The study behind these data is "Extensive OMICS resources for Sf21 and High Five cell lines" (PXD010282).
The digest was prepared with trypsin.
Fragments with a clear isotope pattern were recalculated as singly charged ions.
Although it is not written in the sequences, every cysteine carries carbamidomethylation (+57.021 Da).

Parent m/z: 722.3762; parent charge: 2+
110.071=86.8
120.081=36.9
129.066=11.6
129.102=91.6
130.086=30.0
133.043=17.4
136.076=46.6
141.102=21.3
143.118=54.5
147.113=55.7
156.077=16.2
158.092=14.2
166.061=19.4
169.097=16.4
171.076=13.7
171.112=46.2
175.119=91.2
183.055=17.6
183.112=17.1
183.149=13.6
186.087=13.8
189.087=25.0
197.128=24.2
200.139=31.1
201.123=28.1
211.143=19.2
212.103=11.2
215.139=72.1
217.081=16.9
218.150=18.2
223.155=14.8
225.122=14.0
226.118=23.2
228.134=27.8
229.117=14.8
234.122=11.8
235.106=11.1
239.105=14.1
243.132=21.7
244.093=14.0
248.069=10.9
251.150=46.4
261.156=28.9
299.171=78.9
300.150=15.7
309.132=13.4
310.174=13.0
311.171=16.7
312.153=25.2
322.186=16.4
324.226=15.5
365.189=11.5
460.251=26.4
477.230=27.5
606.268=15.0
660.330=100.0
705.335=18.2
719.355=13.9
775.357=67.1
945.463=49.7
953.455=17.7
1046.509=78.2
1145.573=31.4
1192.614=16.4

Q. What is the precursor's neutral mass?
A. Take the m/z, subtract 1.00728, multiply what remains by 2, and you get 1442.738 Da.

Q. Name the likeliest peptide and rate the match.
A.
- AVQVTGLN(deam)AEGVER (near certain)

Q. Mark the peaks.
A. 660.330 is y6, 175.119 is y1, 299.171 is b3, 1046.509 is y10, 775.357 is y7, 143.118 is a2, 945.463 is y9, 171.112 is b2, 1145.573 is y11, 460.251 is y4, 158.092 is y1-NH3

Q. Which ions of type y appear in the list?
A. y1, y4, y6, y7, y9, y10 and y11.

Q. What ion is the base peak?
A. The peak at m/z 660.330 is y6: the last 6 residues (AEGVER), charge 1+.